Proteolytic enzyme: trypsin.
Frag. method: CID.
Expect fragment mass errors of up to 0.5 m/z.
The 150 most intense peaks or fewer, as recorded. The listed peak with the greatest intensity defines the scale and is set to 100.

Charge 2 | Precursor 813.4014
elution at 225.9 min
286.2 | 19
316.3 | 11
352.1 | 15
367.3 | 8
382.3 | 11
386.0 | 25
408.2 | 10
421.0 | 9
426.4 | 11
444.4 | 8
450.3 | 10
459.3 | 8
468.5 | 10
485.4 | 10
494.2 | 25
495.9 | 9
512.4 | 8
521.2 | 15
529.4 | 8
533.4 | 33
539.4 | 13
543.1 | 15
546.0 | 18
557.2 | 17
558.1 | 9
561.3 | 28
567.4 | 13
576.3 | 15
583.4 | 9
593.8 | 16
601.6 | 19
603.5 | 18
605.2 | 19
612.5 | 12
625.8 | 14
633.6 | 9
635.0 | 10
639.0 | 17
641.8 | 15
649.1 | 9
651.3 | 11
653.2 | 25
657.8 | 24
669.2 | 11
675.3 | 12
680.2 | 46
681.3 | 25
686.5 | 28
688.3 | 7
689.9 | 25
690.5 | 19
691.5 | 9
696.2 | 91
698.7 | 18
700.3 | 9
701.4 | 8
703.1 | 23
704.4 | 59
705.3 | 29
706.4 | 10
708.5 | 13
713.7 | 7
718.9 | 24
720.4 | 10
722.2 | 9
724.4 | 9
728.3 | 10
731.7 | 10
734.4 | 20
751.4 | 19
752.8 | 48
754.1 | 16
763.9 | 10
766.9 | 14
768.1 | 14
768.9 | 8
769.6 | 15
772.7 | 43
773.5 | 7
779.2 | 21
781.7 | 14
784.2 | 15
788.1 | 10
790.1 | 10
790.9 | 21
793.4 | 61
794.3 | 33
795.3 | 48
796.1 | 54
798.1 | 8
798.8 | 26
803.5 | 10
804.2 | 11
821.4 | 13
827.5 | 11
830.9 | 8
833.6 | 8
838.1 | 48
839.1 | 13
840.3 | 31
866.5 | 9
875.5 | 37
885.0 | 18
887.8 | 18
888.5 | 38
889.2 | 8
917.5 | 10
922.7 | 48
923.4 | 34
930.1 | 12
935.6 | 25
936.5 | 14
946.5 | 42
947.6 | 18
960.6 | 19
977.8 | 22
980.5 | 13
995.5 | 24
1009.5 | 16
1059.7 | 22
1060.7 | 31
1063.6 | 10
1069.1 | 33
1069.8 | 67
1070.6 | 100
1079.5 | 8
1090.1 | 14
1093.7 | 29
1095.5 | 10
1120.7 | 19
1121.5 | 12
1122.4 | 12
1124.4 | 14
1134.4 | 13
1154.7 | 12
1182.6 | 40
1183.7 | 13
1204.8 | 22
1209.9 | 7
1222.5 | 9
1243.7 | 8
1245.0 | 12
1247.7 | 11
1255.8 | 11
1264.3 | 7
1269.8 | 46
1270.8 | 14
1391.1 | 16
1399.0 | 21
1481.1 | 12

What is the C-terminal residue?
That is lysine (K).

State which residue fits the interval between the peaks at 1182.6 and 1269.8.
The gap equals 87.2 and corresponds to serine (S), which has a residue mass of 87.0.

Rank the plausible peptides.
LDGASLFELFEQEK
Confidence in the match: very strong
Also possible: nothing close

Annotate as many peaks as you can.
286.2 b3 | 444.4 b5 | 529.4 a6 | 533.4 y4 | 539.4 b6-H2O | 557.2 b6 | 680.2 y5 | 681.3 y5 iso1 | 686.5 b7-H2O | 704.4 b7 | 705.3 b7 iso1 | 793.4 y6 | 794.3 y6 iso1 | 833.6 b8 | 922.7 y7 | 946.5 b9 | 947.6 b9 iso1 | 1069.8 y8 | 1093.7 b10 | 1182.6 y9 | 1183.7 y9 iso1 | 1222.5 b11 | 1269.8 y10 | 1270.8 y10 iso1

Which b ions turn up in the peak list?
b3, b5, b6, b7, b8, b9, b10 and b11.

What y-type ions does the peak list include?
y4, y5, y6, y7, y8, y9 and y10.

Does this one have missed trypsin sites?
No missed sites.

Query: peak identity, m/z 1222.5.
m/z 1222.5 is assigned as b11, that is, the first 11 residues (LDGASLFELFE), charge 1+.